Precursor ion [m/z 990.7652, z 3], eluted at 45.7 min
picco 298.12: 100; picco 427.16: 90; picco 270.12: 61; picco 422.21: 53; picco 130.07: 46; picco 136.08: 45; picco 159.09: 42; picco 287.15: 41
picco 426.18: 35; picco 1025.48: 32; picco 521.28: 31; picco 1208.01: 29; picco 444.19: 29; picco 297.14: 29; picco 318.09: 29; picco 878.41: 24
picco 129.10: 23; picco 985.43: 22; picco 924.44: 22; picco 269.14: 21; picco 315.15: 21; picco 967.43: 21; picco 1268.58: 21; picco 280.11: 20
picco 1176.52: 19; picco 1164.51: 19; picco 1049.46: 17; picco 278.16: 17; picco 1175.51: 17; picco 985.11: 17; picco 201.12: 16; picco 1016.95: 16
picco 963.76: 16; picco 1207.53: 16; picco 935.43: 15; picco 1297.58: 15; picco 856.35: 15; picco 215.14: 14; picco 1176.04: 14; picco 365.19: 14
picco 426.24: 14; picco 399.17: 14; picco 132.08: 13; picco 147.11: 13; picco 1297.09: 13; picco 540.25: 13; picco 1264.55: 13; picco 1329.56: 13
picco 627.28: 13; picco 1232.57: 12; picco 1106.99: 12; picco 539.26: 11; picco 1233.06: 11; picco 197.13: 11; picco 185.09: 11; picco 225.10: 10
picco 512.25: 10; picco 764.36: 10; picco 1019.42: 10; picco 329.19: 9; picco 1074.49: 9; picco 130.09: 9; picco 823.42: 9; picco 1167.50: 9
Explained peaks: 147.11 y1 +K, 278.16 y2 +M, 365.19 y3 +S, 422.21 y4 +G, 521.28 y5 +V, 764.36 y7 +NE, 878.41 y8 +N, 1025.48 y9 +F, 1268.58 y11 +GW, 315.15 b2 +QW, 444.19 b3 +E, 129.10 y1-H2O, 130.09 y1-NH3, 297.14 b2-H2O, 298.12 b2-NH3, 426.18 b3-H2O, 427.16 b3-NH3, 539.26 b4-H2O, 540.25 b4-NH3, 627.28 b5-NH3, 287.15 a2, 185.09 int. PS, 201.12 int. IS, 426.24 int. PSLQ, 136.08 imm. Y, 159.09 imm. W
Interpretation: QWEISDDYPSLQAM(ox)GWFNNEVGSMK + a sodium ion in place of a proton (+21.982 Da) (site open)
Est. probability: 85%
Neutral mass: 2969.274 Da

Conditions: Species of origin: Homo sapiens. Sample details: material: lens fiber cells; extract: urea-insoluble fraction. Enzymatic digestion was performed using trypsin. Instrument = Q Exactive; fragmentation = HCD.